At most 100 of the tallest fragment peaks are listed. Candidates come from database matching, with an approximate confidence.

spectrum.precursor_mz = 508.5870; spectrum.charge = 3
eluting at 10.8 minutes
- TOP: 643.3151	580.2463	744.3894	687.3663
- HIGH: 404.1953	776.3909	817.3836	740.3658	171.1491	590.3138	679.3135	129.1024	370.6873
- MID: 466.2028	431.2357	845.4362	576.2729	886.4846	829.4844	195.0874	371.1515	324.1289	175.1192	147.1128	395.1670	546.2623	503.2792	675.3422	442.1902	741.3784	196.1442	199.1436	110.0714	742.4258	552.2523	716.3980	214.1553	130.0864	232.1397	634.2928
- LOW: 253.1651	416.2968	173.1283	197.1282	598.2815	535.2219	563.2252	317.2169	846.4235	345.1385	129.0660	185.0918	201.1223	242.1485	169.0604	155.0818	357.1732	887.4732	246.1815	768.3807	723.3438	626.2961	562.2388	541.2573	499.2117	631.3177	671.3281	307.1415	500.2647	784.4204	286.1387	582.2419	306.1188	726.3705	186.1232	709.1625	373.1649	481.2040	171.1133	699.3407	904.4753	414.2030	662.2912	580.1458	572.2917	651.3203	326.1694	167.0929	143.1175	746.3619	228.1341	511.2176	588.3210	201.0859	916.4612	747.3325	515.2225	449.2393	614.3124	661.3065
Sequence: GHEAANVTGPSGEAVK
Conf.: almost certain
Close rivals: none
Modifications: none
Formula: C63H102N20O24
Explained intensity: 41%
Cleavages seen: 13 of 15
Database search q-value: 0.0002
Organism: Apis mellifera
Residues whose order the peaks leave open: G1-H2, G12-E13
Annotation:
immonium H 110.07
y1-H2O 129.10
y1-NH3 130.09
y1 147.11
a2 167.09
b2 195.09
y2 246.18
b3-H2O 306.12
y3 317.22
b3 324.13
int. SGEA 345.14
b4 395.17
int. PSGEA 442.19
b5 466.20
y5 503.28
int. PSGEAV 541.26
a6 552.25
b6-H2O 562.24
b6-NH3 563.23
b6 580.25
y6 590.31
a7 651.32
b7-H2O 661.31
b7-NH3 662.29
b7 679.31
y7 687.37
y8-H2O 726.37
y8 744.39
y9 845.44

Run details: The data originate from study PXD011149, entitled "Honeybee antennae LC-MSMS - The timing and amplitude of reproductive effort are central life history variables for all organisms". The sample was taken from Apis mellifera. Peptides were generated by digestion with trypsin. The measurements were made on Q Exactive.